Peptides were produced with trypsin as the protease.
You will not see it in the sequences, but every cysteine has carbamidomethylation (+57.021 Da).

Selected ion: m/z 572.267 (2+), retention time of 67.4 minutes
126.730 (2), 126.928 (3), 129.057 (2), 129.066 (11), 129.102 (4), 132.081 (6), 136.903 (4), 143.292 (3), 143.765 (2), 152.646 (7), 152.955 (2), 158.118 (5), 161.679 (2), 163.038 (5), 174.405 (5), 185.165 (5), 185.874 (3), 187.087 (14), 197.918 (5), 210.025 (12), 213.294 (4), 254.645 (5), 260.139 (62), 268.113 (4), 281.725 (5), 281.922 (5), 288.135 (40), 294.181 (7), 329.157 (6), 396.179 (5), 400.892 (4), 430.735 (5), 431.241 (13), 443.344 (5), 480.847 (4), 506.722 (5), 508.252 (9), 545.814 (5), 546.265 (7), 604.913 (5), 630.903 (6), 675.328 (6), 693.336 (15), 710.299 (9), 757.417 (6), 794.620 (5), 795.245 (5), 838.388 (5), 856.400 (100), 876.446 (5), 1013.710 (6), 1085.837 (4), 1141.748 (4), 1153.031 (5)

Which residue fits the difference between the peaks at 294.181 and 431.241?
That is a gap of 137.060, so it matches histidine (H) (residue mass 137.059).

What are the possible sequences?
TWYFDHFK
Match confidence: very strong, 99%
Also possible: none found

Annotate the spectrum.
- y2, 294.181
- y3, 431.241
- y4, 546.265
- y5, 693.336
- y6, 856.400
- b2, 288.135
- y1-H2O, 129.102
- y5-H2O, 675.328
- y6-H2O, 838.388
- a2, 260.139

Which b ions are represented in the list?
b2.

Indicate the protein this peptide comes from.
Reductive dehalogenase (DA01_08075, A0A0V8LXD7), residues 405 to 412 (shared; other genes: 1).

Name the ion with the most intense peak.
The peak at m/z 856.400 is y6: the last 6 residues (YFDHFK), charge 1+.

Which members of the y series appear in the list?
y2, y3, y4, y5 and y6.